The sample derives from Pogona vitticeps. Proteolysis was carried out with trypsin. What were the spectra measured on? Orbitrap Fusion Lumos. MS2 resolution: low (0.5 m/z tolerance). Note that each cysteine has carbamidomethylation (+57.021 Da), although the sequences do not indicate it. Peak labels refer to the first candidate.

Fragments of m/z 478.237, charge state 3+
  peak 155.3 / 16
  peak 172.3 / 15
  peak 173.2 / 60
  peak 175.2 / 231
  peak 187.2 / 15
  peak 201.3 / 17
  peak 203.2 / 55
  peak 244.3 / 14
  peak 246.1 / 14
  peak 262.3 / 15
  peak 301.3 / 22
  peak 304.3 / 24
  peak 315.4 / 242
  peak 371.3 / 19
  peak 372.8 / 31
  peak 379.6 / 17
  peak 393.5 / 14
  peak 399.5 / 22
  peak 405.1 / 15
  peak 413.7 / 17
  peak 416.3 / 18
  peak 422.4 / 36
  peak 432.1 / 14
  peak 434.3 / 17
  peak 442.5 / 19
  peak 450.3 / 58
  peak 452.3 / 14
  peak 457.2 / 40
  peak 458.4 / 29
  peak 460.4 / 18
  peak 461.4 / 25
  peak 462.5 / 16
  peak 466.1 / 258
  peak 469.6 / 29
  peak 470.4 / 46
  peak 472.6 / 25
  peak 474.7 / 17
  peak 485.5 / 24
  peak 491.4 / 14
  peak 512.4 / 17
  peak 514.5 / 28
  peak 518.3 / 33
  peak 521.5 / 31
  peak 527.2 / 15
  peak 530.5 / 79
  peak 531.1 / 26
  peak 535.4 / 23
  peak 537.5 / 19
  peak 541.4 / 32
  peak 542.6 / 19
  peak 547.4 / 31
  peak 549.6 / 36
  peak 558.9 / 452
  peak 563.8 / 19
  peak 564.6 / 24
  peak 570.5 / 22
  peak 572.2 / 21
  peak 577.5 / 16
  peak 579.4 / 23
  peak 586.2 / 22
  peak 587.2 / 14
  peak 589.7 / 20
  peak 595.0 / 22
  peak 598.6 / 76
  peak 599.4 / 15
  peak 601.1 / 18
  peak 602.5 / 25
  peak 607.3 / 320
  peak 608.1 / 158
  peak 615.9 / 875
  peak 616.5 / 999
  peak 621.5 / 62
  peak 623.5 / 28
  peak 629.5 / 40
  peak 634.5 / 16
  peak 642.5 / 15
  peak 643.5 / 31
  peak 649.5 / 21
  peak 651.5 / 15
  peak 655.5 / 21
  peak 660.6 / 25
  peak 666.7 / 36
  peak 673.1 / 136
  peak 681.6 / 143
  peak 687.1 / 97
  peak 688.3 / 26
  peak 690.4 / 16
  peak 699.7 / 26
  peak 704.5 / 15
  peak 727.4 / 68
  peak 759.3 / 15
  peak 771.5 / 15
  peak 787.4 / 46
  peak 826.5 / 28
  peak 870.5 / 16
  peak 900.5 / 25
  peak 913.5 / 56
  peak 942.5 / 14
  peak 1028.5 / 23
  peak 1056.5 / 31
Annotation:
| m/z | ion |
|---|---|
| 175.2 | y1 +R |
| 629.5 | y5 |
| 315.4 | y5²⁺ |
| 466.1 | y8²⁺ +SVD |
| 530.5 | y9²⁺ +E |
| 558.9 | y10²⁺ +G |
| 615.9 | y11²⁺ +N |
| 681.6 | y12²⁺ +M |
| 203.2 | b2 +AM |
Matches:
- AMNGESVDGRQIR | 99%
Chemical formula: C56H97N21O21S
Calculated monoisotopic mass: 1431.6889 Da
Intensity explained: 38%
Measured neutral mass: 1431.689 Da